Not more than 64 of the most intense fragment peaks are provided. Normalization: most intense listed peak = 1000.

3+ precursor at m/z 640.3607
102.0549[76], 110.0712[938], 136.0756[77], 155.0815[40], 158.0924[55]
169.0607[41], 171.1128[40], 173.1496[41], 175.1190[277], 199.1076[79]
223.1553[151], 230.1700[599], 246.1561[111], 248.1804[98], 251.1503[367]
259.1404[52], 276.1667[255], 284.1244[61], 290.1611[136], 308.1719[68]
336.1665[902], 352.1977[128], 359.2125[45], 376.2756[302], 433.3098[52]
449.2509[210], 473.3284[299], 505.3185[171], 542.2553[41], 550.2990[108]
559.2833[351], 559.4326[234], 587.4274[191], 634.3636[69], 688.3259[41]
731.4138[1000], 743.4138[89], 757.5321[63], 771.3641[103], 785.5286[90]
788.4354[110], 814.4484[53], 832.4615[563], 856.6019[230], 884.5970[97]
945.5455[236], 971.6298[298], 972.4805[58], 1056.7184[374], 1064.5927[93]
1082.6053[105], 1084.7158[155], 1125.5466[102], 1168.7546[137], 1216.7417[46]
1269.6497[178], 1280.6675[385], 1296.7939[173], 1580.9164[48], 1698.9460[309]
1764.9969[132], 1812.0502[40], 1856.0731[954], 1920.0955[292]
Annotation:
y1	175.1190
y2	276.1667
y5	559.2833
y6	688.3259
b1	587.4274
b3	785.5286
b4	884.5970
b5	971.6298
b6	1084.7158
y1-NH3	158.0924
y2-NH3	259.1404
y5-NH3	542.2553
y7-CH4SO	771.3641
b8-CH4SO	1296.7939
a1	559.4326
a3	757.5321
a4	856.6019
a6	1056.7184
precursor-H2O+++	634.3636
immonium E	102.0549
intact tag	230.1700
ID: [+229.1629]-K[+229.1629]PTVSIM[+15.9949]EPGETR (prob. 0.99)
PTMs: a TMT 6/10/11-plex tag on the N-terminus, a TMT 6/10/11-plex tag on K1 and oxidation on M7 | Chemical formula: C77[13C]8H145N19[15N]2O26S | Theoretical neutral mass: 1918.0599 Da | Precursor error: +0.2 ppm | Intensity explained: 29% | Backbone bonds with an ion: 9 of 12 | Source protein: Tripartite motif-containing protein 29 (TRIM29, Q14134) | Precursor neutral mass: 1918.060 Da | Order not shown by the fragments: P2-T3, P9-E11

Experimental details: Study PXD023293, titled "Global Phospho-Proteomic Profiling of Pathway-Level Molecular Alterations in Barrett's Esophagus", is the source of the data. This sample is of Homo sapiens origin. Sample details: material: esophageal biopsy; multiplexed: Barrett's esophagus, paired adjacent normal and non-Barrett's control biopsies. Digestion protease: trypsin. The spectra were recorded on Q Exactive HF-X. Fragment m/z values are singly charged equivalents where a charge could be assigned, and as recorded otherwise.